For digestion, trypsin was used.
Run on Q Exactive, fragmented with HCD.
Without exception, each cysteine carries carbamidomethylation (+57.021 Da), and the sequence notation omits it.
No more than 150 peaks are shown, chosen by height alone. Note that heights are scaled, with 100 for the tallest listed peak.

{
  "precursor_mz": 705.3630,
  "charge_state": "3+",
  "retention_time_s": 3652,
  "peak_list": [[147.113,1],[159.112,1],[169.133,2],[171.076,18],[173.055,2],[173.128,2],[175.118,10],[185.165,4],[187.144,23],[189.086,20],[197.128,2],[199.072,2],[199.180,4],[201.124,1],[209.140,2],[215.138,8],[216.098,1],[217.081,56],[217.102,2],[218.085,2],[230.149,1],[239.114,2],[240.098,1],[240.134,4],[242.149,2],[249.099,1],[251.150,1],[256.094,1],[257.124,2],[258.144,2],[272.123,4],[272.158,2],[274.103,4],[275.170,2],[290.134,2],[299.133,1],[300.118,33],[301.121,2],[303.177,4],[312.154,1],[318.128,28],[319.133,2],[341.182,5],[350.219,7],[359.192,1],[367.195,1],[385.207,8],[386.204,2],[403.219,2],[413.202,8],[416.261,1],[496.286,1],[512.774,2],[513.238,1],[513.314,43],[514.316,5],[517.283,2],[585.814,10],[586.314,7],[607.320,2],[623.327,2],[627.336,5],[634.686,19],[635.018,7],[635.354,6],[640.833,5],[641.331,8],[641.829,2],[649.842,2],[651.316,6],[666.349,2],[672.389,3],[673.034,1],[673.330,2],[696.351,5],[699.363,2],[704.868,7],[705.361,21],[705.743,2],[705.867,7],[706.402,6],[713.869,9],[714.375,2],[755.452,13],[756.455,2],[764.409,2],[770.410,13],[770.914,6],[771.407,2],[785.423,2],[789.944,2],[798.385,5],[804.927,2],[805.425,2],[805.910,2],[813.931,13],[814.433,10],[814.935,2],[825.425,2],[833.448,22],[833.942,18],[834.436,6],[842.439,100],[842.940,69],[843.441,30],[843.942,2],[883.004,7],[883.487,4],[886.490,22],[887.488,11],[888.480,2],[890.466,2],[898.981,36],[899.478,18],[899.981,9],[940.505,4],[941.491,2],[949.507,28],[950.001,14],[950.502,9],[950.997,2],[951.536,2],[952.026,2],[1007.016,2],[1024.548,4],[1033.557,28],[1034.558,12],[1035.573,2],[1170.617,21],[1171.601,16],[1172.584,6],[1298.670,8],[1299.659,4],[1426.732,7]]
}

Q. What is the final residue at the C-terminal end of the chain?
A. It is arginine (R).

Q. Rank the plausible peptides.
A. TDTLGSIQQHFMK(gg)PLQR (confidence 99%)

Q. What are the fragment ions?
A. SI-28 internal (173.128) | y_1 (175.118) | TL-28 internal (187.144) | a_2 (189.086) | TL-18 internal (197.128) | b_2-18 (199.072) | SI internal (201.124) | TL internal (215.138) | b_2 (217.081) | b_2 M+1 (218.085) | LGS-18 internal (240.134) | IQ internal (242.149) | QQ internal (257.124) | LGS internal (258.144) | TLG internal (272.158) | a_3 (290.134) | b_3-18 (300.118) | b_3-18 M+1 (301.121) | y_2 (303.177) | b_3 (318.128) | b_3 M+1 (319.133) | TLGS internal (359.192) | GSIQ internal (386.204) | b_4-18 (413.202) | y_3 (416.261) | y_4-17 (496.286) | y_4 (513.314) | y_4 M+1 (514.316) | y_7(2+) (517.283) | y_8(2+) (585.814) | y_8(2+) M+1 (586.314) | y_9-17(2+) (641.331) | y_9-17(2+) M+1 (641.829) | y_9(2+) (649.842) | prec-18(3+) (699.363) | prec(3+) (705.361) | y_10(2+) (713.869) | y_10(2+) M+1 (714.375) | y_5 (755.452) | y_5 M+1 (756.455) | y_11(2+) (770.410) | y_11(2+) M+1 (770.914) | y_12-18(2+) (804.927) | y_12-18(2+) M+1 (805.425) | y_12(2+) (813.931) | y_12(2+) M+1 (814.433) | y_12(2+) M+2 (814.935) | y_13(2+) (842.439) | y_13(2+) M+1 (842.940) | y_13(2+) M+2 (843.441) | y_13(2+) M+3 (843.942) | y_6 (886.490) | y_6 M+1 (887.488) | y_14-17(2+) (890.466) | y_14(2+) (898.981) | y_14(2+) M+1 (899.478) | y_14(2+) M+2 (899.981) | y_15-18(2+) (940.505) | y_15(2+) (949.507) | y_15(2+) M+1 (950.001) | y_15(2+) M+2 (950.502) | y_15(2+) M+3 (950.997) | y_16(2+) (1007.016) | y_7 (1033.557) | y_7 M+1 (1034.558) | y_8 (1170.617) | y_9 (1298.670) | y_10 (1426.732)